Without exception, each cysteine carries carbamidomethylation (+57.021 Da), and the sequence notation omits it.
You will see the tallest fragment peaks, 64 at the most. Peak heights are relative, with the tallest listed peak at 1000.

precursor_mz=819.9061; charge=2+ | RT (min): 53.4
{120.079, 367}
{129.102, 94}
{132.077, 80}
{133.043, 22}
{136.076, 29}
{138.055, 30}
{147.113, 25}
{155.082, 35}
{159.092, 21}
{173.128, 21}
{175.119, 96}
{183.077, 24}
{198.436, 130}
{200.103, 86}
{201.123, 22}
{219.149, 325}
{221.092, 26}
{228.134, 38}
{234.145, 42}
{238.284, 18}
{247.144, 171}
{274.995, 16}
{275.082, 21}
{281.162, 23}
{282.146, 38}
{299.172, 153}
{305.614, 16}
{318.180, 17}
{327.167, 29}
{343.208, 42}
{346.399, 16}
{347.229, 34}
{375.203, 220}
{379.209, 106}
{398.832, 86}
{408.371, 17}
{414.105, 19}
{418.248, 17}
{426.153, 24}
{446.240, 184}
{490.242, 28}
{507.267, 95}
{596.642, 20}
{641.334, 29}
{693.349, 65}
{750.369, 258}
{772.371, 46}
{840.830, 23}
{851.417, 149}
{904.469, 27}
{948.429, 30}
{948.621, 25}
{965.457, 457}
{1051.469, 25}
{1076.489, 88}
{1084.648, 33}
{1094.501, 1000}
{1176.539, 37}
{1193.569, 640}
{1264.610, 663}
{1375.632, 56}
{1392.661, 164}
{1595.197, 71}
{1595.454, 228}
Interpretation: FVQAVENTGWQGFR
Assignment confidence: 99%
Other candidates: none close
Mods: none
Elemental formula: C75H107N21O21
Monoisotopic mass: 1637.7950 Da
Error: +1.6 ppm
Matched intensity: 78%
Bonds covered: 11 of 13
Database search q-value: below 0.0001
Residues the ladder does not order: F1-V2, G12-F13
Fragment ions: 175.119 -> y1 | 379.209 -> y3 | 507.267 -> y4 | 693.349 -> y5 | 750.369 -> y6 | 851.417 -> y7 | 965.457 -> y8 | 1094.501 -> y9 | 1193.569 -> y10 | 1264.610 -> y11 | 1392.661 -> y12 | 247.144 -> b2 | 375.203 -> b3 | 446.240 -> b4 | 490.242 -> y4-NH3 | 948.429 -> y8-NH3 | 1076.489 -> y9-H2O | 1176.539 -> y10-NH3 | 1375.632 -> y12-NH3 | 219.149 -> a2 | 418.248 -> a4 | 200.103 -> int QA | 228.134 -> int VQ | 299.172 -> int VQA | 120.079 -> Imm-F | 159.092 -> Imm-W

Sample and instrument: The specimen is from Schistosoma mansoni. Conditions of this sample: material: esophageal fragment; time: adult, 45 days after mouse infection. Digestion protease: trypsin.